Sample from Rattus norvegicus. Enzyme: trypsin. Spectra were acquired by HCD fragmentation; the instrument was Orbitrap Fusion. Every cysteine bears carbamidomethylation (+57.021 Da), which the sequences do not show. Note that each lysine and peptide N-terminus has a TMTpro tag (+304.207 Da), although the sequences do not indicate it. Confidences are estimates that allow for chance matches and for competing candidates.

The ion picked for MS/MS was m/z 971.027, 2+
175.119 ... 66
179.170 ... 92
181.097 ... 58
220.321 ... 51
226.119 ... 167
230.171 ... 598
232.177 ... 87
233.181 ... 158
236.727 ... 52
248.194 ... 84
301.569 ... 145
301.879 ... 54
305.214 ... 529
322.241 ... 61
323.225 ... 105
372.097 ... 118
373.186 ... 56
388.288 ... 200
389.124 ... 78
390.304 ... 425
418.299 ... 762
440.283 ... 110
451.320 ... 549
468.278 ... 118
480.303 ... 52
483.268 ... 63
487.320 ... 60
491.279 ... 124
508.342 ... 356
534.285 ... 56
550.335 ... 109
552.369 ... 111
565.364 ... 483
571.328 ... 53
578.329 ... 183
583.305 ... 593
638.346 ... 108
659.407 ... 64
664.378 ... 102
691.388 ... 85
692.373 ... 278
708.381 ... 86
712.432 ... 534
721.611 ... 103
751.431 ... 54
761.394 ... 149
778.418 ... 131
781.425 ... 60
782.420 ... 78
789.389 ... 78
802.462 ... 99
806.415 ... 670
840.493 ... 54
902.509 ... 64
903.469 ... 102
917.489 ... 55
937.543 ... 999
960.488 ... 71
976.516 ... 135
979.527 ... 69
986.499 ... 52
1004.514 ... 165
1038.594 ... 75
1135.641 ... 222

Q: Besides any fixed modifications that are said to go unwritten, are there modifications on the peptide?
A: The answer is no.

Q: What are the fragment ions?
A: {"451.320": "y1", "508.342": "y2", "565.364": "y3", "712.432": "y4", "840.493": "y5", "937.543": "y6", "1038.594": "y7", "1135.641": "y8", "418.299": "b1", "578.329": "b2", "692.373": "b3", "806.415": "b4", "903.469": "b5", "1004.514": "b6", "789.389": "b4-NH3", "986.499": "b6-H2O", "390.304": "a1", "550.335": "a2", "664.378": "a3", "778.418": "a4", "976.516": "a6", "226.119": "internal-PQ", "373.186": "internal-PQF", "389.124": "internal-CNN", "305.214": "tag ion"}

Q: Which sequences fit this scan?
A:
1. LCNNPTPQFGGK, probability 99%

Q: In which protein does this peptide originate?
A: Thrombospondin-1 (Thbs1, A0A0G2JV24), residues 519 to 530.

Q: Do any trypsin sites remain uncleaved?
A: There are none.